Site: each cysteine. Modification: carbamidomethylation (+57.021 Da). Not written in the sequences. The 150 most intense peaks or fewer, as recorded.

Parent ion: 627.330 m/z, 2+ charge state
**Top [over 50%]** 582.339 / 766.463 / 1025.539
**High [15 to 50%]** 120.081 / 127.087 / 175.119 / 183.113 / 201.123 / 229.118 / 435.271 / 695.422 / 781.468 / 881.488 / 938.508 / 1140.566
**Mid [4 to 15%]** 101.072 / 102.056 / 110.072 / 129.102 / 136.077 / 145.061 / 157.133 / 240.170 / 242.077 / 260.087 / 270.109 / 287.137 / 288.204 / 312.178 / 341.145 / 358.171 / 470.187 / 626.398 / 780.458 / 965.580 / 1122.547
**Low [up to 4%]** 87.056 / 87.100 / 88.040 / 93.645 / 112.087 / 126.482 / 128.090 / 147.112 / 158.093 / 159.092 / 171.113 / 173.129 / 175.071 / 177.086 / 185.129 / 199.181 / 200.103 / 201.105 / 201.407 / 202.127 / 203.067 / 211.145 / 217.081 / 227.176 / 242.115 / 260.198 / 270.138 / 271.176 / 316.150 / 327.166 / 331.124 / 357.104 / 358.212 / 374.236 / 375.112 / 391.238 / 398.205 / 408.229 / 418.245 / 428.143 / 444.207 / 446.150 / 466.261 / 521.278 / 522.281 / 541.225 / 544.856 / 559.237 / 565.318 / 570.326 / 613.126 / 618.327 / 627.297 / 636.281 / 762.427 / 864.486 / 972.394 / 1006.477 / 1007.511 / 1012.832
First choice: LDSGDALFFLR [almost certain, 99%]
Calculated monoisotopic mass: 1252.6452 Da
Bond coverage: 10 of 10
Observed mass: 1252.645 Da
Order not shown by the fragments: none
Annotation: 175.119 y1, 288.204 y2, 435.271 y3, 582.339 y4, 695.422 y5, 766.463 y6, 881.488 y7, 938.508 y8, 1025.539 y9, 1140.566 y10, 229.118 b2, 316.150 b3, 559.237 b6, 158.093 y1-NH3, 271.176 y2-NH3, 418.245 y3-NH3, 565.318 y4-NH3, 1122.547 y10-H2O, 470.187 b5-H2O, 541.225 b6-H2O, 201.123 a2, 618.327 p-H2O(2+), 145.061 SG internal, 157.133 AL-CO internal, 175.071 DS-CO internal, 185.129 AL internal, 203.067 DS internal, 242.077 DSG-H2O internal, 260.087 DSG internal, 331.124 SGDA internal, 375.112 DSGD internal, 408.229 LFF internal, 88.040 immonium D, 112.087 immonium R-NH3, 120.081 immonium F, 202.127 a2 isotope

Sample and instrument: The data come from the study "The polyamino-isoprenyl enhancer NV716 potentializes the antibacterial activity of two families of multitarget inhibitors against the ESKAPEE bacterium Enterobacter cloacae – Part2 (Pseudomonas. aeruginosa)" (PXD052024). The sample analysed here came from Pseudomonas aeruginosa BWHPSA046. Experimental condition: strain: PAO1; material: total cell lysate; extract: streptavidin enrichment of desthiobiotin-clicked proteins. Digested with trypsin. Note that the instrument was Q Exactive Plus. The software merged each recognised isotope cluster into one peak at charge 1.